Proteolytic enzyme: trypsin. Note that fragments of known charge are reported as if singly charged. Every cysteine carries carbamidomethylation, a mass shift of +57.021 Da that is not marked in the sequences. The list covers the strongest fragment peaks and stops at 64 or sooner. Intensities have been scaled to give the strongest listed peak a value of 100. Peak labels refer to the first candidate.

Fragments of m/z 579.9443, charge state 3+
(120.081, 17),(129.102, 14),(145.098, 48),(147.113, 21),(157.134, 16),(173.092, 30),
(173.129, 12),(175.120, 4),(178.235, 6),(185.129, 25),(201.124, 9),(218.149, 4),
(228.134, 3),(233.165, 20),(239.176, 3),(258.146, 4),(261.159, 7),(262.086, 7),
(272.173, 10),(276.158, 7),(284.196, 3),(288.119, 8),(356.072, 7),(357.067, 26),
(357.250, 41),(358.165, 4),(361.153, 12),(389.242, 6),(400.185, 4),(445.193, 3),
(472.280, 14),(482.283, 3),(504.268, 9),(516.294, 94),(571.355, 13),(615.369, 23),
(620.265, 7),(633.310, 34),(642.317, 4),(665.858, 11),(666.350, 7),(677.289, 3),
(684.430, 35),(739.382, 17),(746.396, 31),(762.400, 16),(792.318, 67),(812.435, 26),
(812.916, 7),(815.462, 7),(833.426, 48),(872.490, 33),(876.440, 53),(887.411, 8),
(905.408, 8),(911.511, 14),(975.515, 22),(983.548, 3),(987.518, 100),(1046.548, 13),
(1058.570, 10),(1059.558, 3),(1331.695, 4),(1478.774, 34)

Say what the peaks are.
147.113 = y1, 276.158 = y2, 389.242 = y3, 504.268 = y4, 633.310 = y5, 746.396 = y6, 833.426 = y7, 620.265 = b5, 677.289 = b6, 792.318 = b7, 905.408 = b8, 129.102 = y1-H2O, 258.146 = y2-H2O, 358.165 = internal IED, 445.193 = internal SIED, 120.081 = imm. F

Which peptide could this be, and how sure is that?
KNDFDGDLSIEDIEK [confident]

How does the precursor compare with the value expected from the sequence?
Theoretical m/z = 579.9441, thus error = +0.3 ppm.

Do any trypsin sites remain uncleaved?
1 left uncut: after K1.

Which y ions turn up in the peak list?
y1, y2, y3, y4, y5, y6 and y7.

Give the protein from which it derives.
DNA excision repair protein ERCC-1 (LOC113500682, A0A7E5W9I8, Trichoplusia ni), residues 257 to 271.